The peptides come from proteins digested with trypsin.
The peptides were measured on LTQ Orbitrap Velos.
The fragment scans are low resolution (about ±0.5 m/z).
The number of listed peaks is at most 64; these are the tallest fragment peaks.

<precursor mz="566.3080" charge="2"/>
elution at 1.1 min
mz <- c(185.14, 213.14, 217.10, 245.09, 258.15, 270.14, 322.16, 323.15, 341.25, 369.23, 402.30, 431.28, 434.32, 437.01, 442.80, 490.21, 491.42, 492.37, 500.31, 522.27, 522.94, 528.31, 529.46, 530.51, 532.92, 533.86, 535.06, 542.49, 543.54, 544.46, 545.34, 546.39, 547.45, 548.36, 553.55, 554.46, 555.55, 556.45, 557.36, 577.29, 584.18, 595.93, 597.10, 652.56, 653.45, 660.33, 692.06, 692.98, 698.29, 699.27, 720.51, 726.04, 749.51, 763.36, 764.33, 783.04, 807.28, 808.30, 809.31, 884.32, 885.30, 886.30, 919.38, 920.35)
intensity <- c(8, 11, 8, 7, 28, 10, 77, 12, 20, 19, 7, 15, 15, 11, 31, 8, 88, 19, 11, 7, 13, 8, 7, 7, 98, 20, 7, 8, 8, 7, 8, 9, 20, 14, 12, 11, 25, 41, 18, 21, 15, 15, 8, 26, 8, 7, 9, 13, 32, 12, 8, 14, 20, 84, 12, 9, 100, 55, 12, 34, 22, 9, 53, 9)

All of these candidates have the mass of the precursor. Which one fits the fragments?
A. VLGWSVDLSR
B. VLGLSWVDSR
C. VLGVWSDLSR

Answer: C

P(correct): 0.99
Annotation: a2 at 185.14, b2 at 213.14, y2-NH3 at 245.09, b3 at 270.14, a4 at 341.25, b4 at 369.23, y4 at 490.21, y5 at 577.29, y6 at 763.36, y6 M+1 at 764.33, y8 at 919.38, y8 M+1 at 920.35